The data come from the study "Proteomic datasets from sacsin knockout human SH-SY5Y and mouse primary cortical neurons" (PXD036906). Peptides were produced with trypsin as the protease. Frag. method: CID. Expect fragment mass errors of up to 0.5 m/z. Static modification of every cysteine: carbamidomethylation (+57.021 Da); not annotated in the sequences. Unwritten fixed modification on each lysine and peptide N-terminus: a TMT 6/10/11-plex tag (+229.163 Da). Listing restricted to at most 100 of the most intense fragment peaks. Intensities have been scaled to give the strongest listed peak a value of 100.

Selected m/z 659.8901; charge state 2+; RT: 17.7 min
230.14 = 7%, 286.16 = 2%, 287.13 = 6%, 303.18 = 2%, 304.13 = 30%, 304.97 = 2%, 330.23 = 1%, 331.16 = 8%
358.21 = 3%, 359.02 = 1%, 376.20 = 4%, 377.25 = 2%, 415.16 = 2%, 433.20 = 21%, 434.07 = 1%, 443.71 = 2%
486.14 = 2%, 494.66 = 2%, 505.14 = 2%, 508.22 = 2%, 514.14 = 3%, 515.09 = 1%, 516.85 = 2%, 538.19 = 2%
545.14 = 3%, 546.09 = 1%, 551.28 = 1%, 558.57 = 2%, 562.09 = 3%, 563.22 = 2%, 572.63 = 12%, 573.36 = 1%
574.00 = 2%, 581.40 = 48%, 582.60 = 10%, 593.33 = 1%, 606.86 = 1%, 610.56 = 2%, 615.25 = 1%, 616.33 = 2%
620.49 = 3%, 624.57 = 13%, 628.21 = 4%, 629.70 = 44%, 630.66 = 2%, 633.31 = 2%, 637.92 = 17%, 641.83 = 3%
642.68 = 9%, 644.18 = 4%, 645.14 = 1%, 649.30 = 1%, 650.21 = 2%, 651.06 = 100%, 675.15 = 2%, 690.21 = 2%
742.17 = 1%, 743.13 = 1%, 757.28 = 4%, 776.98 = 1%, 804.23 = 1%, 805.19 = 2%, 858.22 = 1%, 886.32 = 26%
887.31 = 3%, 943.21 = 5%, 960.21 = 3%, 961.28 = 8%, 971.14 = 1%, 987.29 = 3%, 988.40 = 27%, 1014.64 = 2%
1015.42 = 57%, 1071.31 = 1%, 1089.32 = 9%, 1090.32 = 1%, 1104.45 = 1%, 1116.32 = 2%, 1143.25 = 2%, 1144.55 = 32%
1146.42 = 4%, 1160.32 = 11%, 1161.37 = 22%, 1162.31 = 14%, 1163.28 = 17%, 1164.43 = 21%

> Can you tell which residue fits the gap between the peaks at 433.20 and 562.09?
The interval measures 128.89 and matches glutamate (E), residue mass 129.04.

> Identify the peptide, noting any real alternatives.
#1 GKLEEER | 90%

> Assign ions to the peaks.
304.13 → y2
433.20 → y3
562.09 → y4
644.18 → b2
757.28 → b3
886.32 → b4
1015.42 → b5
1144.55 → b6
415.16 → y3-H2O
545.14 → y4-NH3
651.06 → precursor-H2O++
434.07 → y3 iso1
546.09 → y4-NH3 iso1
645.14 → b2 iso1
887.31 → b4 iso1

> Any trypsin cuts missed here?
1; cleavage was missed after K2.

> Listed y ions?
y2, y3 and y4.

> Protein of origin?
Guanine nucleotide-binding protein subunit beta-5 (Gnb5, P62881), residues 66 to 72 (other genes whose proteins hold it: 1).